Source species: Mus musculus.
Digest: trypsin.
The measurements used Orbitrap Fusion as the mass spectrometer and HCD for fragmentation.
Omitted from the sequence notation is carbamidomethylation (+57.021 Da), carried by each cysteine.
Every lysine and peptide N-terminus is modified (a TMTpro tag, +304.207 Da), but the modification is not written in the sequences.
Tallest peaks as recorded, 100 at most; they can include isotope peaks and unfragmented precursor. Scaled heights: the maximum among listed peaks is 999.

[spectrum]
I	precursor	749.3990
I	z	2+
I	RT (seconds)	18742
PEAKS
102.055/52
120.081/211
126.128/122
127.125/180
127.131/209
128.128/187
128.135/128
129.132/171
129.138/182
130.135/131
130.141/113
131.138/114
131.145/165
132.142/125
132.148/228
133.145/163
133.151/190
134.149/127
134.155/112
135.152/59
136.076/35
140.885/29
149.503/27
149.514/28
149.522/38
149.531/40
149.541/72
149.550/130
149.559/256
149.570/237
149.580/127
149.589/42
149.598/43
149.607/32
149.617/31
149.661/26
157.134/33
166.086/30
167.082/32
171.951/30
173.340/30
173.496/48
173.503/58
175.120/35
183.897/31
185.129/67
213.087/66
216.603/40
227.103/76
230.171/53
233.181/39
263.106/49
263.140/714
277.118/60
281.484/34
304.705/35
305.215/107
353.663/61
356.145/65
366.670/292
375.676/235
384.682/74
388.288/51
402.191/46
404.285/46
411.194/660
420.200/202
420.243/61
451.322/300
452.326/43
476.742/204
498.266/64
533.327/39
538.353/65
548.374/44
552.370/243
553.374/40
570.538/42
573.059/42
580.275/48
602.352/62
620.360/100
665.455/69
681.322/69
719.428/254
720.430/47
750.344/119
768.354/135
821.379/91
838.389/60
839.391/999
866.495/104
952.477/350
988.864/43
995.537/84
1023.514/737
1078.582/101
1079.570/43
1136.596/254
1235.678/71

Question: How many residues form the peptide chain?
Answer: Its length is 11 residues.

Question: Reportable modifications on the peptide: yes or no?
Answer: No modifications to list.

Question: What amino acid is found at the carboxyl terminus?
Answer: F (phenylalanine).

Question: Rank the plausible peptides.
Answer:
1. DCTSALALVPF - 0.99

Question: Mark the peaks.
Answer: 839.391 -> b5, 1023.514 -> b7, 263.140 -> y2, 952.477 -> b6, 1136.596 -> b8, 132.148 -> reporter ion, 120.081 -> imm. F, 127.131 -> reporter ion, 133.151 -> reporter ion, 128.128 -> reporter ion, 129.138 -> reporter ion, 127.125 -> reporter ion, 129.132 -> reporter ion, 131.145 -> reporter ion, 133.145 -> reporter ion, 768.354 -> b4, 130.135 -> reporter ion, 128.135 -> reporter ion, 134.149 -> reporter ion, 132.142 -> reporter ion, 126.128 -> reporter ion, 131.138 -> reporter ion, 130.141 -> reporter ion, 134.155 -> reporter ion, 305.215 -> cleaved tag, 821.379 -> b5-H2O, 681.322 -> b3, 420.243 -> b1, 135.152 -> reporter ion, 580.275 -> b2, 166.086 -> y1

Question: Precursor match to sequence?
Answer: Taking 749.4008 as the calculated m/z, the error equals -2.3 ppm.

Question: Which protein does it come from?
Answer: Mitochondrial import receptor subunit TOM34 (Tomm34, Q9CYG7), residues 73 to 83.

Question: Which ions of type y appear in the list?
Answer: y1 and y2.

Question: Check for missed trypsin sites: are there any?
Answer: No missed sites.